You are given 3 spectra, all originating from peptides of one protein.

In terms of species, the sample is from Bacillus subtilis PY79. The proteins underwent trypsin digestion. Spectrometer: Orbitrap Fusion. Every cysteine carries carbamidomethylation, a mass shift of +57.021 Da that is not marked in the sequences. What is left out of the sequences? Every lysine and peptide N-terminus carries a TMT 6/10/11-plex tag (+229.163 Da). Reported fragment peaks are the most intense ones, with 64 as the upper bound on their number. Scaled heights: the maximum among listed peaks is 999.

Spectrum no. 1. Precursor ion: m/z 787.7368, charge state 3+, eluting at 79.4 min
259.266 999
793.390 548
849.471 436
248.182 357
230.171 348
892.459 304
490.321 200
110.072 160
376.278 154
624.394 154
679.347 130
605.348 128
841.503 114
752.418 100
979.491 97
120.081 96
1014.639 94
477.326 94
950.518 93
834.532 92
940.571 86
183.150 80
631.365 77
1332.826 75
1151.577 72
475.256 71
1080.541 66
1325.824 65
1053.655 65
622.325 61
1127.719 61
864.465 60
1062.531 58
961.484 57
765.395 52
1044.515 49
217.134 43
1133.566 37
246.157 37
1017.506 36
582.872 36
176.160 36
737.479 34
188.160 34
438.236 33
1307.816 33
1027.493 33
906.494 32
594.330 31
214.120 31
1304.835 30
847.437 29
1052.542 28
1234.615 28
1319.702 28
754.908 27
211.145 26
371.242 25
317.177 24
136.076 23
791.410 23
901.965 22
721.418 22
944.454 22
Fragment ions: [(376.278, "y1 +K"), (490.321, "y2 +N"), (605.348, "y3 +D"), (752.418, "y4 +F"), (849.471, "y5 +P"), (950.518, "y6 +T"), (475.256, "b2 +MN"), (622.325, "b3 +F"), (679.347, "b4 +G"), (793.390, "b5 +N"), (892.459, "b6 +V"), (979.491, "b7 +S"), (1080.541, "b8 +T"), (1151.577, "b9 +A"), (961.484, "b7-H2O"), (1062.531, "b8-H2O"), (1133.566, "b9-H2O"), (1234.615, "b10-CH4SO"), (594.330, "a3"), (765.395, "a5"), (864.465, "a6"), (1052.542, "a8"), (214.120, "internal-NV"), (120.081, "immonium F"), (230.171, "tag ion")]
Hits: {"MNFGNVSTAM(+15.99)ITPFDNK": "very strong"}

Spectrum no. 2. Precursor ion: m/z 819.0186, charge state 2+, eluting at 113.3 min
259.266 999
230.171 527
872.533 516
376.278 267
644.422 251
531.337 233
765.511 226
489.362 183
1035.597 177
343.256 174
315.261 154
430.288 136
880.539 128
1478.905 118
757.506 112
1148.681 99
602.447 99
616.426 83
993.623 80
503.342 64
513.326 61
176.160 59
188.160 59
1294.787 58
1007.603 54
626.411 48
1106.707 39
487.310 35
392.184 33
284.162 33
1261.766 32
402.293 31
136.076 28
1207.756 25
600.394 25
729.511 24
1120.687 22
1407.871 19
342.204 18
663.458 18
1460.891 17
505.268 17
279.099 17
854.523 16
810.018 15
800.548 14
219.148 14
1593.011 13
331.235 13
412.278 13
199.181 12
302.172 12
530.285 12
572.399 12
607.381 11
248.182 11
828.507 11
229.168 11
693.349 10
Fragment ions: [(376.278, "y1 +K"), (489.362, "y2 +L"), (602.447, "y3 +L"), (765.511, "y4 +Y"), (880.539, "y5 +D"), (993.623, "y6 +I"), (1106.707, "y7 +L"), (1207.756, "y8 +T"), (1294.787, "y9 +S"), (343.256, "b1 +L"), (430.288, "b2 +S"), (531.337, "b3 +T"), (644.422, "b4 +L"), (757.506, "b5 +I"), (872.533, "b6 +D"), (1035.597, "b7 +Y"), (1148.681, "b8 +L"), (1261.766, "b9 +L"), (412.278, "b2-H2O"), (513.326, "b3-H2O"), (626.411, "b4-H2O"), (854.523, "b6-H2O"), (315.261, "a1"), (402.293, "a2"), (503.342, "a3"), (616.426, "a4"), (729.511, "a5"), (1007.603, "a7"), (1120.687, "a8"), (810.018, "parent-H2O^2"), (279.099, "internal-DY"), (284.162, "internal-STL-H2O"), (302.172, "internal-STL"), (342.204, "internal-LID"), (392.184, "internal-IDY"), (505.268, "internal-LIDY"), (136.076, "immonium Y"), (230.171, "tag ion")]
Hits: {"LSTLIDYLLK": "very strong"}

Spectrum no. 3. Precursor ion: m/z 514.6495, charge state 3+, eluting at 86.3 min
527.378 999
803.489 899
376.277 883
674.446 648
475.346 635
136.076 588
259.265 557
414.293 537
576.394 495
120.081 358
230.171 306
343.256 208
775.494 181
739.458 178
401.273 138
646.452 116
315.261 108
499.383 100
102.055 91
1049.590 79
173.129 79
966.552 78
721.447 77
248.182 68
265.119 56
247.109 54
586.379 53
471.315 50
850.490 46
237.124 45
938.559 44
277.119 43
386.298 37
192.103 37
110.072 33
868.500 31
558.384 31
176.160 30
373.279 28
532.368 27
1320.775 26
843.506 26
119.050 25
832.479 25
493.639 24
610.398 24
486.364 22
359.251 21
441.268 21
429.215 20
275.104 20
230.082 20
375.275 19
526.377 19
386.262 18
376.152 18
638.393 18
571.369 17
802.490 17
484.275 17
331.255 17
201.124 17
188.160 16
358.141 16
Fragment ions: [(376.277, "y1 +K"), (475.346, "y2 +V"), (576.394, "y3 +T"), (739.458, "y4 +Y"), (868.500, "y5 +E"), (343.256, "b1 +I"), (414.293, "b2 +A"), (527.378, "b3 +L"), (674.446, "b4 +F"), (803.489, "b5 +E"), (966.552, "b6 +Y"), (359.251, "y1-NH3"), (558.384, "y3-H2O"), (721.447, "y4-H2O"), (850.490, "y5-H2O"), (1049.590, "b7-H2O"), (315.261, "a1"), (386.298, "a2"), (499.383, "a3"), (646.452, "a4"), (775.494, "a5"), (938.559, "a6"), (173.129, "internal-TV-CO"), (201.124, "internal-TV"), (237.124, "internal-YT-CO"), (247.109, "internal-YT-H2O"), (265.119, "internal-YT"), (277.119, "internal-FE"), (102.055, "immonium E"), (120.081, "immonium F"), (136.076, "immonium Y"), (230.171, "tag ion")]
Hits: {"IALFEYTVK": "very strong"}

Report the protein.
4-hydroxy-tetrahydrodipicolinate synthase (dapA, Q04796).

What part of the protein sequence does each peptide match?
MNFGNVSTAMITPFDNK (1-17), LSTLIDYLLK (25-34), IALFEYTVK (58-66).

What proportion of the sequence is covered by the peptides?
36 of 290 residues covered (12%).